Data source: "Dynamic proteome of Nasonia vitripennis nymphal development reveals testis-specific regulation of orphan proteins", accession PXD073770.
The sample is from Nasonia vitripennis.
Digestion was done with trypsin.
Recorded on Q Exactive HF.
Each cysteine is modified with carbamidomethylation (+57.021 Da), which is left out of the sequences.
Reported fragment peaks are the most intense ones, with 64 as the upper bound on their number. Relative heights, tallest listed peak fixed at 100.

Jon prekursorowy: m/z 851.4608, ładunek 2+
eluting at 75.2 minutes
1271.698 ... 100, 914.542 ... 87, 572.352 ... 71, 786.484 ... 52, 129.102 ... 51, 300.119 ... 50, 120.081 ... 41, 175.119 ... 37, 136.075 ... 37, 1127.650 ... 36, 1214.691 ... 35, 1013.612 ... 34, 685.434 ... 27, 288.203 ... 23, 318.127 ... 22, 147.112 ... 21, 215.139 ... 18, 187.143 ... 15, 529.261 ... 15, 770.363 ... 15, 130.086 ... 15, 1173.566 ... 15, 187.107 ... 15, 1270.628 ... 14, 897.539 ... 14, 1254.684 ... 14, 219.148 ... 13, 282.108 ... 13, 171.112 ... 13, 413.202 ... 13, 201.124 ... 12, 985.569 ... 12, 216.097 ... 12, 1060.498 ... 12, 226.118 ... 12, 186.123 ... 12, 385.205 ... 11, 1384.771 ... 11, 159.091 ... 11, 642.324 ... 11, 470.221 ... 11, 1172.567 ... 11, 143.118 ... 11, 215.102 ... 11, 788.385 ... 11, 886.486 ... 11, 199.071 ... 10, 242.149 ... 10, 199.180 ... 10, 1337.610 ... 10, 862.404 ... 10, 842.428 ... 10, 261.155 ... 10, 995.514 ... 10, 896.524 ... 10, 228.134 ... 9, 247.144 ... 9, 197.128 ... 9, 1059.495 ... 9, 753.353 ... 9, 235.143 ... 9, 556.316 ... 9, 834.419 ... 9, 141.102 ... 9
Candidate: ESTLGSNVQTIGNILR - 99%
Mods: none
Calculated mass: 1700.9057 Da
Error: +0.8 ppm
Cleavages seen: 11 of 15
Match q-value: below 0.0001
Fragment annotation:
ion	m/z
y(12)	1271.70
y(8)	914.54
y(5)	572.35
y(7)	786.48
b(3)-H2O	300.12
y(1)	175.12
y(10)	1127.65
y(11)	1214.69
y(9)	1013.61
y(6)	685.43
y(2)	288.20
b(3)	318.13
internal TL	215.14
internal TL-CO	187.14
b(8)-H2O	770.36
y(12)-NH3	1254.68
internal LG	171.11
b(4)-H2O	413.20
y(13)	1384.77
b(5)-H2O	470.22
internal LG-CO	143.12
b(8)	788.39
b(2)-H2O	199.07
y(8)-H2O	896.52
internal VQ	228.13
internal TL-H2O	197.13